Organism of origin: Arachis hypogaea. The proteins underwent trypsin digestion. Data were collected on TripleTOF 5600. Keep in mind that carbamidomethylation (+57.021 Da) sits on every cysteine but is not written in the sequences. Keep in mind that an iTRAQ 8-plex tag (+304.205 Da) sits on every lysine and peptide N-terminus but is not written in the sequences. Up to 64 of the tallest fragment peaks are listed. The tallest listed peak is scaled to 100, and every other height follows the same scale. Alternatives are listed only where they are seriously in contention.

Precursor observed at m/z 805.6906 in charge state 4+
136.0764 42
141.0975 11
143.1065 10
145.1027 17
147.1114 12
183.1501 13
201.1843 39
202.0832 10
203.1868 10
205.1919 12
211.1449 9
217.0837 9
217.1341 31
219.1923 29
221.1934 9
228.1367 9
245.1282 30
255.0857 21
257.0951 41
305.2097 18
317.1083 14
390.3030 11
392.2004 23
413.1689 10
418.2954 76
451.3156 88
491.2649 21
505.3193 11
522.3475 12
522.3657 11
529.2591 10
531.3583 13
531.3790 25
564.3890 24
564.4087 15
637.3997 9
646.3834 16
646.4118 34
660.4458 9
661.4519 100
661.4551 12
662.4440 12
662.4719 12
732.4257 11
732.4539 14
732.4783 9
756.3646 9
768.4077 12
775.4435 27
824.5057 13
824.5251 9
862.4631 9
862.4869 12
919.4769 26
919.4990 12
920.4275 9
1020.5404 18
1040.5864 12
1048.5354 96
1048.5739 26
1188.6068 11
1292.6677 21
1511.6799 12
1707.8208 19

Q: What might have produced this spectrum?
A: LIDESGEPFFVLNSDVISEYPLK, probability 99%

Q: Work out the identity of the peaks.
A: 136.08 immonium Y | 305.21 tag ion | 317.11 NSD internal | 390.30 a1 | 418.30 b1 | 451.32 y1 | 491.26 PFFV internal | 531.38 b2 | 564.41 y2 | 646.41 b3 | 661.46 y3 | 775.44 b4 | 824.53 y4 | 862.49 b5 | 919.50 b6 | 1040.59 y6 | 1048.54 b7 | 1292.67 b9

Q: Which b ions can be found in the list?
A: b1, b2, b3, b4, b5, b6, b7 and b9.